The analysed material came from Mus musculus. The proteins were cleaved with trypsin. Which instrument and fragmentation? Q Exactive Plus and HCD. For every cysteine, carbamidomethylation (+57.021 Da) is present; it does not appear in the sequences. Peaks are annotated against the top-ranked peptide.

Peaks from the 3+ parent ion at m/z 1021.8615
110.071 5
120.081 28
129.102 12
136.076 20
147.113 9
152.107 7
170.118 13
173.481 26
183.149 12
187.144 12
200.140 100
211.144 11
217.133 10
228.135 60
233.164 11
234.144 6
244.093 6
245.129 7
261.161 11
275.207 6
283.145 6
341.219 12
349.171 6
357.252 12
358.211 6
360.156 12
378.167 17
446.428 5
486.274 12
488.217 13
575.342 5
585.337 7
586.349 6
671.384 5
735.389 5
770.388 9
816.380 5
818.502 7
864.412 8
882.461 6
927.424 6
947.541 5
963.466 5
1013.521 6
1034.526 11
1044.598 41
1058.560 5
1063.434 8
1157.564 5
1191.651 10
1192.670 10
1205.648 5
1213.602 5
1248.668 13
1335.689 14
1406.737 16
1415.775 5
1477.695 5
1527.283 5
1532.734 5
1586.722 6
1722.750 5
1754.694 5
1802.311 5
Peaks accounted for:
  120.081 imm(F)
  129.102 y1-18
  147.113 y1
  200.140 a2
  228.135 b2
  275.207 y2
  341.219 b3
  358.211 IPF internal
  360.156 PFD internal
  488.217 PFDQ internal
  585.337 b5
  770.388 PETK[hydroxyisobutyryl]LD internal
  818.502 y6
  947.541 y7
  1044.598 y8
  1191.651 y9
  1415.775 y11-18
Top hit: NIIPFDQMTIDDLNEIFPETK[hydroxyisobutyryl]LDKK 40%
Observed mass: 3062.563 Da